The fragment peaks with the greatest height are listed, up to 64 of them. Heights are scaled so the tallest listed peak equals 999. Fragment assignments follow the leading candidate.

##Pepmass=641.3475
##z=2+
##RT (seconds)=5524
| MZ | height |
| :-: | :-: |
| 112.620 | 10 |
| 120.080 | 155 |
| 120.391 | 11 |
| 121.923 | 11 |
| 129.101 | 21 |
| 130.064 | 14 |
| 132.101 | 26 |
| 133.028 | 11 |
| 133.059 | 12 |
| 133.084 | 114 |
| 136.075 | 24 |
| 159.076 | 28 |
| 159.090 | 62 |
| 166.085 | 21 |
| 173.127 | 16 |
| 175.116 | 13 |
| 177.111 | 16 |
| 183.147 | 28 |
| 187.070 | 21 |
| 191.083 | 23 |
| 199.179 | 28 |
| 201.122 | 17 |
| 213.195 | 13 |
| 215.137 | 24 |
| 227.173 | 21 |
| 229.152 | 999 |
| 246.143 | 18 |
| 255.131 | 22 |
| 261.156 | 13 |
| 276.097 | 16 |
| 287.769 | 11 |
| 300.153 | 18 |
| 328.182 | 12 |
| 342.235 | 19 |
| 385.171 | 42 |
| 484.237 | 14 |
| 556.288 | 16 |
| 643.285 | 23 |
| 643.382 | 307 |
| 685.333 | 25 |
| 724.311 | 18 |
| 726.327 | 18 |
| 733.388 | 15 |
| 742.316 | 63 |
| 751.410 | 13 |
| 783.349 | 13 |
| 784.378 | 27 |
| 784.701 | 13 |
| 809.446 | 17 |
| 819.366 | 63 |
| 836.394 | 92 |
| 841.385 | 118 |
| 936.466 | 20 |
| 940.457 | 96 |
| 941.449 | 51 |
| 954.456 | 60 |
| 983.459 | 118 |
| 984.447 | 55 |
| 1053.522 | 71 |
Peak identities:
m/z 229.152: y2
m/z 940.457: b8
m/z 132.101: y1
m/z 342.235: y3
Best candidate: KTRHNSTDLPL - very likely, 90%
Mods: none | Error: -2.5 ppm | Backbone bonds with an ion: 3 of 10 | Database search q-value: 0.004 | Species: Homo sapiens | Precursor neutral mass: 1280.680 Da | Stretches of unproven order: K1-D8

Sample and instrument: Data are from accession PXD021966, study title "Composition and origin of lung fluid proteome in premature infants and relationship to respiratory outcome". Taxonomy: Homo sapiens. Conditions of this sample: material: tracheal aspirate; clinical group: intubated premature infant with lung injury. Digestion: trypsin. The peptide ions were fragmented by HCD; the mass spectrometer was Q Exactive.